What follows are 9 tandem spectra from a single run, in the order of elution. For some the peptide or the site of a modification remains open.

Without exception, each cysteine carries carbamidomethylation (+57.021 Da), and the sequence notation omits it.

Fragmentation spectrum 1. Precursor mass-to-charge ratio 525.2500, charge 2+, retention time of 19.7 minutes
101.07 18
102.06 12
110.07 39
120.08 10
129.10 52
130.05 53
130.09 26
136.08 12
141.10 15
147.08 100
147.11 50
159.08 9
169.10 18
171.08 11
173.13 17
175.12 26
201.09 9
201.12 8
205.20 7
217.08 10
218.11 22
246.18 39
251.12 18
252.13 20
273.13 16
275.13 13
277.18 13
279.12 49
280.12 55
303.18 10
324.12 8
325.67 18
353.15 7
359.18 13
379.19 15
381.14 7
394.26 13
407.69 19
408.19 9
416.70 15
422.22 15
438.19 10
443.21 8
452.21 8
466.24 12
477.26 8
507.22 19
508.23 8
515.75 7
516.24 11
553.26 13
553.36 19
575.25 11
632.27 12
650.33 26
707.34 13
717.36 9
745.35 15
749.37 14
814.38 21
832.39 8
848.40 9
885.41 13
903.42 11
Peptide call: NWHHGLSAQ, 99%
Modifications: none
Calculated mass: 1048.4839 Da
Taxon: Homo sapiens
What each peak is:
101.07 18 immonium Q
102.06 12 ?
110.07 39 immonium H
120.08 10 ?
129.10 52 ?
130.05 53 y1-NH3
130.09 26 ?
136.08 12 ?
141.10 15 ?
147.08 100 y1
147.11 50 ?
159.08 9 internal SA
169.10 18 ?
171.08 11 ?
173.13 17 internal LS-CO
175.12 26 ?
201.09 9 y2-NH3
201.12 8 internal LS
205.20 7 ?
217.08 10 ?
218.11 22 y2
246.18 39 ?
251.12 18 ?
252.13 20 ?
273.13 16 a2
275.13 13 internal HH
277.18 13 ?
279.12 49 ?
280.12 55 ?
303.18 10 ?
324.12 8 ?
325.67 18 ?
353.15 7 ?
359.18 13 ?
379.19 15 ?
381.14 7 ?
394.26 13 ?
407.69 19 b7-H2O(2+)
408.19 9 b7-NH3(2+)
416.70 15 b7(2+)
422.22 15 ?
438.19 10 b3
443.21 8 b8-H2O(2+)
452.21 8 b8(2+)
466.24 12 ?
477.26 8 ?
507.22 19 ?
508.23 8 ?
515.75 7 ?
516.24 11 precursor-H2O(2+)
553.26 13 ?
553.36 19 ?
575.25 11 b4
632.27 12 b5
650.33 26 ?
707.34 13 ?
717.36 9 a6
745.35 15 b6
749.37 14 y7
814.38 21 b7-H2O
832.39 8 b7
848.40 9 ?
885.41 13 b8-H2O
903.42 11 b8

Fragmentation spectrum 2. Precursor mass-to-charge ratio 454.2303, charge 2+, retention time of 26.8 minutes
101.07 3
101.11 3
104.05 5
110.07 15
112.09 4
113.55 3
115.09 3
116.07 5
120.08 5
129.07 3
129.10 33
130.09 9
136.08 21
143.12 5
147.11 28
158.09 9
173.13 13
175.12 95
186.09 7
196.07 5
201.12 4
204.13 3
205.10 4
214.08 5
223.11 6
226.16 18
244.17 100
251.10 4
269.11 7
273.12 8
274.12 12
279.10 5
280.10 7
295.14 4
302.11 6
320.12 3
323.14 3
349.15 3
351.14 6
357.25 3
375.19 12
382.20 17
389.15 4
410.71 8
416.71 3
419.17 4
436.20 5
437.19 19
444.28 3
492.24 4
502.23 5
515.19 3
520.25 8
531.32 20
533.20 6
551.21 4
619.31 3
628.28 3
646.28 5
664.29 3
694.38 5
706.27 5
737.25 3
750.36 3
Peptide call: GSS(-18.01)YSSIPK, 65% / GS(-18.01)SYSSIPK, 25%
Taxon: Homo sapiens
What each peak is (top candidate):
101.07 3 ?
101.11 3 immonium K
104.05 5 ?
110.07 15 ?
112.09 4 ?
113.55 3 ?
115.09 3 ?
116.07 5 ?
120.08 5 ?
129.07 3 ?
129.10 33 y1-H2O
130.09 9 y1-NH3
136.08 21 immonium Y
143.12 5 ?
147.11 28 y1
158.09 9 ?
173.13 13 ?
175.12 95 ?
186.09 7 a3
196.07 5 b3-H2O
201.12 4 ?
204.13 3 ?
205.10 4 ?
214.08 5 b3
223.11 6 ?
226.16 18 y2-H2O
244.17 100 y2
251.10 4 ?
269.11 7 ?
273.12 8 ?
274.12 12 ?
279.10 5 ?
280.10 7 ?
295.14 4 ?
302.11 6 internal SS(-18.01)Y-H2O
320.12 3 internal SS(-18.01)Y
323.14 3 ?
349.15 3 ?
351.14 6 ?
357.25 3 y3
375.19 12 ?
382.20 17 y7(2+)
389.15 4 ?
410.71 8 ?
416.71 3 y8-H2O(2+)
419.17 4 ?
436.20 5 ?
437.19 19 ?
444.28 3 y4
492.24 4 ?
502.23 5 ?
515.19 3 ?
520.25 8 ?
531.32 20 y5
533.20 6 b6-H2O
551.21 4 b6
619.31 3 ?
628.28 3 ?
646.28 5 b7-H2O
664.29 3 b7
694.38 5 y6
706.27 5 ?
737.25 3 ?
750.36 3 ?

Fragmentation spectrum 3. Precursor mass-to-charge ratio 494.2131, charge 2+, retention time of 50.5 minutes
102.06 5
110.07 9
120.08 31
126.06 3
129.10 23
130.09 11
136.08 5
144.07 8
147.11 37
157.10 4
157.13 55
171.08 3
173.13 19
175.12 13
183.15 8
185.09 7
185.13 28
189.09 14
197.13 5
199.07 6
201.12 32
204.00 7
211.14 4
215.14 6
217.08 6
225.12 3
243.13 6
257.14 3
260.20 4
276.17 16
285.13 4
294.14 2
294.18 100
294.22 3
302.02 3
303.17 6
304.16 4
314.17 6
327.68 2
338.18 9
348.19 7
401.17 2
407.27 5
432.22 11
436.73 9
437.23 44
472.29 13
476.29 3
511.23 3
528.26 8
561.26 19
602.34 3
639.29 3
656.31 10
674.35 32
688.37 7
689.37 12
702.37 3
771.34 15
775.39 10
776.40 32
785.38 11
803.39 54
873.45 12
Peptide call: DTDQW(+3.99)YR, 40%
What each peak is:
102.06 5 ?
110.07 9 ?
120.08 31 ?
126.06 3 ?
129.10 23 ?
130.09 11 ?
136.08 5 immonium Y
144.07 8 ?
147.11 37 ?
157.10 4 ?
157.13 55 ?
171.08 3 ?
173.13 19 ?
175.12 13 y1
183.15 8 ?
185.09 7 ?
185.13 28 ?
189.09 14 a2
197.13 5 ?
199.07 6 b2-H2O
201.12 32 ?
204.00 7 ?
211.14 4 ?
215.14 6 ?
217.08 6 b2
225.12 3 ?
243.13 6 ?
257.14 3 ?
260.20 4 ?
276.17 16 ?
285.13 4 ?
294.14 2 ?
294.18 100 ?
294.22 3 ?
302.02 3 ?
303.17 6 ?
304.16 4 ?
314.17 6 ?
327.68 2 ?
338.18 9 y2
348.19 7 ?
401.17 2 ?
407.27 5 ?
432.22 11 ?
436.73 9 ?
437.23 44 ?
472.29 13 ?
476.29 3 ?
511.23 3 y3-NH3
528.26 8 y3
561.26 19 ?
602.34 3 ?
639.29 3 y4-NH3
656.31 10 y4
674.35 32 ?
688.37 7 ?
689.37 12 ?
702.37 3 ?
771.34 15 y5
775.39 10 ?
776.40 32 ?
785.38 11 ?
803.39 54 ?
873.45 12 ?

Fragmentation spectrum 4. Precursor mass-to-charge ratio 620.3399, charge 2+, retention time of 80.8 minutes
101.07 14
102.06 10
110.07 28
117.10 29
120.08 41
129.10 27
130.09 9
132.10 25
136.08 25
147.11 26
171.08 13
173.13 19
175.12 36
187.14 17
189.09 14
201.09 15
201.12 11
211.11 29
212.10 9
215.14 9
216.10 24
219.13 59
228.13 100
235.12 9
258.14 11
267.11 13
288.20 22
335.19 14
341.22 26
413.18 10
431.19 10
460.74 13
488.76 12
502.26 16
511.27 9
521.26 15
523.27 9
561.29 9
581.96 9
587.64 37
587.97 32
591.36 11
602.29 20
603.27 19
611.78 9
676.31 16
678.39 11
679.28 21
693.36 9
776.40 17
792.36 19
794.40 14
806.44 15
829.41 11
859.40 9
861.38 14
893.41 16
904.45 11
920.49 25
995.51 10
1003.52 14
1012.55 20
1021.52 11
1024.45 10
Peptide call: VQLLHSQNTSL, 99%
Modifications: none
Calculated mass: 1238.6619 Da
What each peak is:
101.07 14 immonium Q
102.06 10 ?
110.07 28 immonium H
117.10 29 ?
120.08 41 ?
129.10 27 ?
130.09 9 ?
132.10 25 y1
136.08 25 ?
147.11 26 ?
171.08 13 ?
173.13 19 ?
175.12 36 ?
187.14 17 ?
189.09 14 ?
201.09 15 ?
201.12 11 y2-H2O
211.11 29 b2-NH3
212.10 9 ?
215.14 9 ?
216.10 24 ?
219.13 59 y2
228.13 100 b2
235.12 9 ?
258.14 11 ?
267.11 13 ?
288.20 22 ?
335.19 14 ?
341.22 26 b3
413.18 10 ?
431.19 10 internal SQNT
460.74 13 b8(2+)
488.76 12 ?
502.26 16 b9-H2O(2+)
511.27 9 b9(2+)
521.26 15 ?
523.27 9 ?
561.29 9 ?
581.96 9 ?
587.64 37 ?
587.97 32 ?
591.36 11 b5
602.29 20 ?
603.27 19 ?
611.78 9 ?
676.31 16 ?
678.39 11 b6
679.28 21 ?
693.36 9 ?
776.40 17 ?
792.36 19 ?
794.40 14 ?
806.44 15 b7
829.41 11 ?
859.40 9 ?
861.38 14 ?
893.41 16 ?
904.45 11 ?
920.49 25 b8
995.51 10 y9-NH3
1003.52 14 b9-H2O
1012.55 20 y9
1021.52 11 b9
1024.45 10 ?

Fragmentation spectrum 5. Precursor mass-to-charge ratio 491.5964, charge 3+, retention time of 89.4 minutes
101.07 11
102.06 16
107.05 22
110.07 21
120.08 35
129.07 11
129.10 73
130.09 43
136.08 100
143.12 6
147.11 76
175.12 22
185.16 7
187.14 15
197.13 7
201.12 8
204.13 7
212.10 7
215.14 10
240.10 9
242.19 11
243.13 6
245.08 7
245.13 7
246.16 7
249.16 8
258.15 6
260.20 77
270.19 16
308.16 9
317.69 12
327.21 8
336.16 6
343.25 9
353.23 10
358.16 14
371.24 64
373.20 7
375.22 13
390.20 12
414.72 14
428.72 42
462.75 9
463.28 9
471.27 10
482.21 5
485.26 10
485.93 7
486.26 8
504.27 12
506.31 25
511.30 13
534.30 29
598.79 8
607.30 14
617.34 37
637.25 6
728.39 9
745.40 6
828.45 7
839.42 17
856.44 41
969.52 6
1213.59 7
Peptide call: VMGSVPEGVLEDIK, 80%
What each peak is:
101.07 11 ?
102.06 16 immonium E
107.05 22 ?
110.07 21 ?
120.08 35 ?
129.07 11 ?
129.10 73 y1-H2O
130.09 43 y1-NH3
136.08 100 ?
143.12 6 ?
147.11 76 y1
175.12 22 ?
185.16 7 ?
187.14 15 ?
197.13 7 ?
201.12 8 ?
204.13 7 ?
212.10 7 ?
215.14 10 ?
240.10 9 ?
242.19 11 y2-H2O
243.13 6 ?
245.08 7 ?
245.13 7 ?
246.16 7 ?
249.16 8 ?
258.15 6 ?
260.20 77 y2
270.19 16 ?
308.16 9 ?
317.69 12 ?
327.21 8 ?
336.16 6 ?
343.25 9 ?
353.23 10 ?
358.16 14 internal LED
371.24 64 ?
373.20 7 ?
375.22 13 y3
390.20 12 ?
414.72 14 ?
428.72 42 ?
462.75 9 ?
463.28 9 ?
471.27 10 ?
482.21 5 ?
485.26 10 ?
485.93 7 precursor-NH3(3+)
486.26 8 y4-H2O
504.27 12 y4
506.31 25 ?
511.30 13 ?
534.30 29 ?
598.79 8 ?
607.30 14 ?
617.34 37 y5
637.25 6 ?
728.39 9 ?
745.40 6 ?
828.45 7 ?
839.42 17 ?
856.44 41 b9
969.52 6 b10
1213.59 7 b12

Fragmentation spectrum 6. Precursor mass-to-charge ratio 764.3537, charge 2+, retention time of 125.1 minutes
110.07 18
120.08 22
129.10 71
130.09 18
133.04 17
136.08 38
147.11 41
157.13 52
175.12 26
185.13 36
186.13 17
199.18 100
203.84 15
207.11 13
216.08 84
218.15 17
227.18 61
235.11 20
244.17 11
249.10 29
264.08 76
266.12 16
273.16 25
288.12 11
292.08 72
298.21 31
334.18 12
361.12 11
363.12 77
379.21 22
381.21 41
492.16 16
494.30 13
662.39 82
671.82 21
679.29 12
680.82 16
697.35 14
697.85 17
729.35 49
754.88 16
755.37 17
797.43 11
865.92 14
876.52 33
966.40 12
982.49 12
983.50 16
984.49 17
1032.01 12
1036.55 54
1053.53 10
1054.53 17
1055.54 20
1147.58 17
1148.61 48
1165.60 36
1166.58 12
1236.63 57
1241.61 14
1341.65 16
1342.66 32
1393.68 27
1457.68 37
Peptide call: CMAECLTPAIYAK, 99%
Modifications: only the fixed ones
Calculated mass: 1526.6931 Da
Taxon: Homo sapiens
What each peak is:
110.07 18 ?
120.08 22 ?
129.10 71 y1-H2O
130.09 18 y1-NH3
133.04 17 a1
136.08 38 immonium Y
147.11 41 y1
157.13 52 ?
175.12 26 ?
185.13 36 ?
186.13 17 ?
199.18 100 ?
203.84 15 ?
207.11 13 ?
216.08 84 ?
218.15 17 y2
227.18 61 ?
235.11 20 ?
244.17 11 ?
249.10 29 ?
264.08 76 a2
266.12 16 ?
273.16 25 ?
288.12 11 ?
292.08 72 b2
298.21 31 ?
334.18 12 ?
361.12 11 internal AEC
363.12 77 b3
379.21 22 ?
381.21 41 y3
492.16 16 b4
494.30 13 y4
662.39 82 y6
671.82 21 ?
679.29 12 ?
680.82 16 ?
697.35 14 ?
697.85 17 ?
729.35 49 ?
754.88 16 ?
755.37 17 ?
797.43 11 ?
865.92 14 ?
876.52 33 y8
966.40 12 ?
982.49 12 ?
983.50 16 ?
984.49 17 ?
1032.01 12 ?
1036.55 54 y9
1053.53 10 ?
1054.53 17 ?
1055.54 20 ?
1147.58 17 y10-H2O
1148.61 48 ?
1165.60 36 y10
1166.58 12 ?
1236.63 57 y11
1241.61 14 ?
1341.65 16 ?
1342.66 32 ?
1393.68 27 ?
1457.68 37 ?

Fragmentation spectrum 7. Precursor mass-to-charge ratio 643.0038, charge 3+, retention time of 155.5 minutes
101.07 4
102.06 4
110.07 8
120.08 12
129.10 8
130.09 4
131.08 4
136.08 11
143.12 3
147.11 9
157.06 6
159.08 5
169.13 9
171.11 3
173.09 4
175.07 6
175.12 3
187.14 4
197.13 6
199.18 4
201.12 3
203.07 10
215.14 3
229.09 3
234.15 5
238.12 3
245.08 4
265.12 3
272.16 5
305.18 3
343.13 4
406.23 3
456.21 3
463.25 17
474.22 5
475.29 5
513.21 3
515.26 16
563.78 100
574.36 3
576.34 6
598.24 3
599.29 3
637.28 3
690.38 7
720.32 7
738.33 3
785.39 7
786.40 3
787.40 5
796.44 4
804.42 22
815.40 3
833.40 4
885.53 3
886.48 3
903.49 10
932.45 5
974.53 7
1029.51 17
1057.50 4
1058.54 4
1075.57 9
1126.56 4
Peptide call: SDTGLYTITAVNNLGTASK with an M+1 precursor, 99%
Modifications: none
Calculated mass: 1924.9742 Da
Taxon: Homo sapiens
What each peak is:
101.07 4 ?
102.06 4 ?
110.07 8 ?
120.08 12 ?
129.10 8 y1-H2O
130.09 4 y1-NH3
131.08 4 ?
136.08 11 immonium Y
143.12 3 ?
147.11 9 y1
157.06 6 ?
159.08 5 ?
169.13 9 ?
171.11 3 ?
173.09 4 ?
175.07 6 a2
175.12 3 ?
187.14 4 ?
197.13 6 ?
199.18 4 ?
201.12 3 ?
203.07 10 b2
215.14 3 ?
229.09 3 ?
234.15 5 y2
238.12 3 ?
245.08 4 ?
265.12 3 ?
272.16 5 internal TGL
305.18 3 y3
343.13 4 b4-H2O
406.23 3 y4
456.21 3 b5-H2O
463.25 17 y5
474.22 5 b5
475.29 5 ?
513.21 3 ?
515.26 16 ?
563.78 100 ?
574.36 3 ?
576.34 6 y6
598.24 3 ?
599.29 3 ?
637.28 3 b6
690.38 7 y7
720.32 7 b7-H2O
738.33 3 b7
785.39 7 ?
786.40 3 ?
787.40 5 y8-NH3
796.44 4 ?
804.42 22 y8
815.40 3 ?
833.40 4 b8-H2O
885.53 3 ?
886.48 3 ?
903.49 10 y9
932.45 5 ?
974.53 7 y10
1029.51 17 ?
1057.50 4 ?
1058.54 4 ?
1075.57 9 y11
1126.56 4 ?

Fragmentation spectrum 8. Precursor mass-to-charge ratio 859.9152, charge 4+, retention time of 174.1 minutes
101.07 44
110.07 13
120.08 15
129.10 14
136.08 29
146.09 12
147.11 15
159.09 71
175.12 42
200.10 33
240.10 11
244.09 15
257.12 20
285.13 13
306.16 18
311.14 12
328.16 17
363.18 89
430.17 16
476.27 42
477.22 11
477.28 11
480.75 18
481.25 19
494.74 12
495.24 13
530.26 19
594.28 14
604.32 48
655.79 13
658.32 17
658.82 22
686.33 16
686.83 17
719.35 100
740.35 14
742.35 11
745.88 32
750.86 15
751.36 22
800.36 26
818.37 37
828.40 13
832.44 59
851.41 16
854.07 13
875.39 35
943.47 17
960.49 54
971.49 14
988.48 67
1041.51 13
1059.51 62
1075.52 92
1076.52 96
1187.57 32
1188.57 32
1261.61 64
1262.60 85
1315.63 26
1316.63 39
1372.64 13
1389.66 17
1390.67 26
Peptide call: FHEFHSPALEDADFENKPM(+15.99)ILLVGQYSTGK, 35%
What each peak is:
101.07 44 immonium Q
110.07 13 immonium H
120.08 15 immonium F
129.10 14 y1-H2O
136.08 29 immonium Y
146.09 12 ?
147.11 15 y1
159.09 71 ?
175.12 42 ?
200.10 33 ?
240.10 11 ?
244.09 15 ?
257.12 20 ?
285.13 13 b2
306.16 18 ?
311.14 12 ?
328.16 17 ?
363.18 89 ?
430.17 16 ?
476.27 42 ?
477.22 11 b8(2+)
477.28 11 ?
480.75 18 ?
481.25 19 ?
494.74 12 ?
495.24 13 ?
530.26 19 ?
594.28 14 ?
604.32 48 ?
655.79 13 b11(2+)
658.32 17 ?
658.82 22 ?
686.33 16 ?
686.83 17 ?
719.35 100 ?
740.35 14 y7
742.35 11 ?
745.88 32 ?
750.86 15 ?
751.36 22 ?
800.36 26 ?
818.37 37 ?
828.40 13 ?
832.44 59 ?
851.41 16 ?
854.07 13 ?
875.39 35 ?
943.47 17 ?
960.49 54 ?
971.49 14 ?
988.48 67 ?
1041.51 13 ?
1059.51 62 ?
1075.52 92 ?
1076.52 96 ?
1187.57 32 ?
1188.57 32 ?
1261.61 64 ?
1262.60 85 ?
1315.63 26 ?
1316.63 39 ?
1372.64 13 ?
1389.66 17 ?
1390.67 26 ?

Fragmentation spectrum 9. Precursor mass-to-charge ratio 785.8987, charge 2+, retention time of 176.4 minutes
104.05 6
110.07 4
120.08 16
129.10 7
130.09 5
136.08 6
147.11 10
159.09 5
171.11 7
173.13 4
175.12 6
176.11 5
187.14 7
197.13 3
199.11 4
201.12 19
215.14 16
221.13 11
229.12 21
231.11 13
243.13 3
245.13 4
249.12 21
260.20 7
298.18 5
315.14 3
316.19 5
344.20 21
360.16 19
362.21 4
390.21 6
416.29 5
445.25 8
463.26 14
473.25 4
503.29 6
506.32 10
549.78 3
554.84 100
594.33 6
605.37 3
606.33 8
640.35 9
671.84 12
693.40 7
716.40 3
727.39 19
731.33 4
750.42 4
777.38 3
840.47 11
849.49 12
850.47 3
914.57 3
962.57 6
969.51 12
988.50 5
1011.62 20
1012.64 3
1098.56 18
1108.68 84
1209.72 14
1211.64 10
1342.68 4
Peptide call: DIMLEELSHLSNR(+14.02), 40%
What each peak is:
104.05 6 immonium M
110.07 4 immonium H
120.08 16 ?
129.10 7 ?
130.09 5 ?
136.08 6 ?
147.11 10 ?
159.09 5 ?
171.11 7 ?
173.13 4 ?
175.12 6 ?
176.11 5 ?
187.14 7 ?
197.13 3 ?
199.11 4 ?
201.12 19 a2
215.14 16 ?
221.13 11 ?
229.12 21 b2
231.11 13 ?
243.13 3 ?
245.13 4 ?
249.12 21 ?
260.20 7 ?
298.18 5 ?
315.14 3 ?
316.19 5 ?
344.20 21 ?
360.16 19 b3
362.21 4 ?
390.21 6 y3
416.29 5 ?
445.25 8 a4
463.26 14 ?
473.25 4 b4
503.29 6 y4
506.32 10 ?
549.78 3 y9(2+)
554.84 100 ?
594.33 6 ?
605.37 3 ?
606.33 8 y10(2+)
640.35 9 y5
671.84 12 y11(2+)
693.40 7 ?
716.40 3 ?
727.39 19 y6
731.33 4 b6
750.42 4 ?
777.38 3 precursor-NH3(2+)
840.47 11 y7
849.49 12 ?
850.47 3 ?
914.57 3 ?
962.57 6 ?
969.51 12 y8
988.50 5 ?
1011.62 20 ?
1012.64 3 ?
1098.56 18 y9
1108.68 84 ?
1209.72 14 ?
1211.64 10 y10
1342.68 4 y11

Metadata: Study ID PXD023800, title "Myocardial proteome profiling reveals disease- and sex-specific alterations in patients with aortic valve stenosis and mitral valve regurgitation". The sample is from Homo sapiens. Sample conditions: run type: pooled QC; method: Q Exactive HF-X, label-free data-dependent acquisition, unfractionated. Digestion: trypsin. The technique used to fragment the peptides was HCD.